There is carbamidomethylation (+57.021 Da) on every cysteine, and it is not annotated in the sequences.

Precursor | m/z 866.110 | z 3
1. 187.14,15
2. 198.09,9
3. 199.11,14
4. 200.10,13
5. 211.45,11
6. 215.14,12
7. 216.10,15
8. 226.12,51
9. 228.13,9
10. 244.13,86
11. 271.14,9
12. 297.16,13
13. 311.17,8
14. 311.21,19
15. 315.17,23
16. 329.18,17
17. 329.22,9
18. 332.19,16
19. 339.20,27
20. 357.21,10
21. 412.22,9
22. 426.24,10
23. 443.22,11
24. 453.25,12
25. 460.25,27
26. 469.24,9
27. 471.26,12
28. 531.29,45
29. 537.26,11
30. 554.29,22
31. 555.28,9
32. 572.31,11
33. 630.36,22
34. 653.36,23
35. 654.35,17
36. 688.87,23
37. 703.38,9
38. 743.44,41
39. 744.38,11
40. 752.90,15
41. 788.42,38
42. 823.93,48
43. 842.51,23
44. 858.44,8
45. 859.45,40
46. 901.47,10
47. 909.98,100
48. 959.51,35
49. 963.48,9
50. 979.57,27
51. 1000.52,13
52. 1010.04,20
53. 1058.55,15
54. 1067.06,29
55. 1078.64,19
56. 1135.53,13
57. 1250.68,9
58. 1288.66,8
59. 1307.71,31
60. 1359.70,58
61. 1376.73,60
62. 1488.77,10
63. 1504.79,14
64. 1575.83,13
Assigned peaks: 332.19 = y3 +NAK, 460.25 = y5 +GA, 531.29 = y6 +A, 630.36 = y7 +V, 743.44 = y8 +L, 842.51 = y9 +V, 979.57 = y10 +H, 1078.64 = y11 +V, 1250.68 = y13 +GD, 1307.71 = y14 +G, 654.35 = y14^2, 788.42 = b8, 859.45 = b9 +A, 315.17 = y3-NH3, 443.22 = y5-NH3, 469.24 = b5-H2O, 200.10 = int. AGA, 226.12 = int. TAA-H2O, 228.13 = int. VAG, 244.13 = int. TAA, 271.14 = int. AAQ, 311.17 = int. TLN-H2O, 329.18 = int. TLN
Hits:
- ASTLNTVTAAAQCGGDVHVLVAGANAK (highly likely)
Chemical formula: C108H182N34O38S | Explained intensity: 43% | Backbone bonds with an ion: 12 of 26 | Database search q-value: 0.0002 | Protein match: Electron transfer flavoprotein subunit alpha (etfA, A0A1K0J8Q2) | Position in protein: 16-42 | Taxon: Cupriavidus necator | Precursor neutral mass: 2595.308 Da | Order not shown by the fragments: A1-T8, A10-C13, G15-D16, G23-A24, N25-K27

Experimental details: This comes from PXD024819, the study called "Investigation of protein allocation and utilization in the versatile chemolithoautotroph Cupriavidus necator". The biological material was derived from Cupriavidus necator H16. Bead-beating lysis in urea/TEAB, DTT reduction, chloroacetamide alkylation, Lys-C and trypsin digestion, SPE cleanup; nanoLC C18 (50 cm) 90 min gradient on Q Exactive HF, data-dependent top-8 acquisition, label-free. Sample conditions: strain: H16 (DSM 428); genome: GCA_000009285.2; material: whole cells; setting: chemostat steady state; medium: minimal medium, ammonium limitation (fructose carbon source); dilution rate: 0.25 per hour. Proteins were subjected to digestion with trypsin. Instrument and fragmentation method: Q Exactive HF, HCD.